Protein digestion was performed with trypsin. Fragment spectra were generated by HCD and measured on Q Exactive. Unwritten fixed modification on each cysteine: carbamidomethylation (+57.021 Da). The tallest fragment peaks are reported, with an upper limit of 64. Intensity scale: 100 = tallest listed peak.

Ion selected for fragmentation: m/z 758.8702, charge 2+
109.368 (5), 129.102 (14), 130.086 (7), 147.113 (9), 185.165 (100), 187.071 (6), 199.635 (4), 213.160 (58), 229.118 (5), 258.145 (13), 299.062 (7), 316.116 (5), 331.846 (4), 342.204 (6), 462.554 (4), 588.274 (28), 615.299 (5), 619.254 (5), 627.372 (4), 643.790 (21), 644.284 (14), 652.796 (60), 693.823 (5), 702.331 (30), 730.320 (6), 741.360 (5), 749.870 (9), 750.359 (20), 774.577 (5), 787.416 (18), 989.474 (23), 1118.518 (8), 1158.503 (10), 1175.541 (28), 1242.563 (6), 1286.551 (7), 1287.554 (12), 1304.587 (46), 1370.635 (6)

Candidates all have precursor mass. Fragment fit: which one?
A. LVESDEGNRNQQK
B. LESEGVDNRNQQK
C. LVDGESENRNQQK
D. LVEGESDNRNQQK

Which one? D, LVEGESDNRNQQK.

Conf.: high, 99%
Marked peaks: 147.113 (y1) | 787.416 (y6) | 989.474 (y8) | 1118.518 (y9) | 1175.541 (y10) | 588.274 (y10 2+) | 1304.587 (y11) | 652.796 (y11 2+) | 702.331 (y12 2+) | 213.160 (b2) | 342.204 (b3) | 615.299 (b6) | 730.320 (b7) | 1242.563 (b11) | 1370.635 (b12) | 129.102 (y1-H2O) | 130.086 (y1-NH3) | 258.145 (y2-NH3) | 1158.503 (y10-NH3) | 1287.554 (y11-NH3) | 643.790 (y11-H2O 2+) | 644.284 (y11-NH3 2+) | 693.823 (y12-NH3 2+) | 185.165 (a2) | 749.870 (p-H2O 2+) | 750.359 (p-NH3 2+) | 187.071 (int EG) | 229.118 (int VE) | 316.116 (int EGE)